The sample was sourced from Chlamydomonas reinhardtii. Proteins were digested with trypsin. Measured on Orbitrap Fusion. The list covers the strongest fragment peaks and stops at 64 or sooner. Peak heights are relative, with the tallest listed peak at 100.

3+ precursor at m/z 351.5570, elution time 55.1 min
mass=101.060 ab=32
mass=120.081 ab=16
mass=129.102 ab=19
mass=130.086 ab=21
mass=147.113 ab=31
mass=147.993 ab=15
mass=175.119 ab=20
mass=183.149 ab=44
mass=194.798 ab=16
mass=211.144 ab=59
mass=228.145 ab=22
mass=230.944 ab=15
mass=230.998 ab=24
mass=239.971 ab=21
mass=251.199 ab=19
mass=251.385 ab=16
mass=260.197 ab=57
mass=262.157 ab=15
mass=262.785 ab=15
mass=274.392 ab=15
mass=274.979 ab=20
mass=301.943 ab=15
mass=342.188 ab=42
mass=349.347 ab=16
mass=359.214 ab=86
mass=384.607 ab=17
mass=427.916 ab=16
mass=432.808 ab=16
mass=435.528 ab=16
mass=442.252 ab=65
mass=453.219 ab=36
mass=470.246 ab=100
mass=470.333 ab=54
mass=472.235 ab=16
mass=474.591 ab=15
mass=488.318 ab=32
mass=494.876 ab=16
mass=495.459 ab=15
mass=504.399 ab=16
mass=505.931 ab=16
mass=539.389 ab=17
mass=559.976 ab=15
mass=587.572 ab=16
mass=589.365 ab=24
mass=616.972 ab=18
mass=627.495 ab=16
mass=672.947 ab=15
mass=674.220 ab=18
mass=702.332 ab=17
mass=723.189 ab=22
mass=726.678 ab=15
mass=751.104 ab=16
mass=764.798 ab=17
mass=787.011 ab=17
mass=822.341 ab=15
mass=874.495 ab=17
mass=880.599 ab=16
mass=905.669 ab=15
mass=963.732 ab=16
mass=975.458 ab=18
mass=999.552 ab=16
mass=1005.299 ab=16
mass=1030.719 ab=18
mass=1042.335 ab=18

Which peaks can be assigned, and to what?
147.113 (y1) | 260.197 (y2) | 470.333 (y4) | 228.145 (b2) | 342.188 (b3) | 470.246 (b4) | 129.102 (y1-H2O) | 130.086 (y1-NH3) | 453.219 (b4-NH3) | 442.252 (a4)

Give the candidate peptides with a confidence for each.
RANQLPLIK - high

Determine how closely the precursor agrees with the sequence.
Theoretical m/z = 351.5573, thus error = -1.0 ppm.

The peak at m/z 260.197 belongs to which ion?
For m/z 260.197, the assignment is y2: the last 2 residues (IK), charge 1+.

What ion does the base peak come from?
It is b4 at m/z 470.246: the first 4 residues (RANQ), charge 1+.

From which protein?
Clathrin heavy chain (CHLRE_02g101400v5, A0A2K3E2B8), residues 1452 to 1460.